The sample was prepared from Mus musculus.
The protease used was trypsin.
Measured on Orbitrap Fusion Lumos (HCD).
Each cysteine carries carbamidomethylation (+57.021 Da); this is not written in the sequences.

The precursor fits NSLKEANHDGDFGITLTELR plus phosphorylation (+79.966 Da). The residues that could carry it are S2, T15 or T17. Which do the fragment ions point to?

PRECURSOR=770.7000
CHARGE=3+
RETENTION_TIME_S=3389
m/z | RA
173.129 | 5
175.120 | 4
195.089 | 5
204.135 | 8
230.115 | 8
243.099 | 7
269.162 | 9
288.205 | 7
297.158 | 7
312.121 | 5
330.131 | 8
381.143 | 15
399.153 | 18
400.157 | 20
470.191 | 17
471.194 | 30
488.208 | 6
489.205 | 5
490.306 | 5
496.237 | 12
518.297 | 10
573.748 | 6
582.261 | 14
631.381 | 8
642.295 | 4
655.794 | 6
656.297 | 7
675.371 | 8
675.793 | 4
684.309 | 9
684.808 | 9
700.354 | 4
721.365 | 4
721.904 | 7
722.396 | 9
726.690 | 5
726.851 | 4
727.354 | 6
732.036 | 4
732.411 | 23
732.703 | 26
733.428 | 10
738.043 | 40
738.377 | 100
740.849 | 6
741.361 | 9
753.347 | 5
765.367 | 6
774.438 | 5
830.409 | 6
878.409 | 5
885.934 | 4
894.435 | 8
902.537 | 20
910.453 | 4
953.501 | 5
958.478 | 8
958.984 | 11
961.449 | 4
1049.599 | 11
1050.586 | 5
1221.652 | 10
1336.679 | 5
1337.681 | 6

y8 at 902.537, y9 at 1049.599 and y11 at 1221.652: consistent with S2, not with T15. y4 at 518.297, y8 at 902.537 and y9 at 1049.599 will fit S2 but will not fit T17. site: S2 | peptide: NS(+79.97)LKEANHDGDFGITLTELR.

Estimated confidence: 0.99
Fragment matches: 738.38 (precursor-H3PO4^3+ isotope), 738.04 (precursor-H3PO4^3+), 902.54 (y8), 582.26 (b11-H3PO4^2+), 496.24 (b9-H3PO4^2+), 958.98 (y17^2+ isotope), 1049.60 (y9), 518.30 (y4), 1221.65 (y11), 684.81 (b13-H3PO4^2+ isotope), 684.31 (b13-H3PO4^2+), 631.38 (y5), 894.44 (y16^2+), 958.48 (y17^2+), 656.30 (b12-H3PO4^2+ isotope), 297.16 (b3-H3PO4), 288.21 (y2), 655.79 (b12-H3PO4^2+), 1337.68 (y12 isotope), 740.85 (b14-H3PO4^2+), 1336.68 (y12), 885.93 (y16-NH3^2+), 175.12 (y1)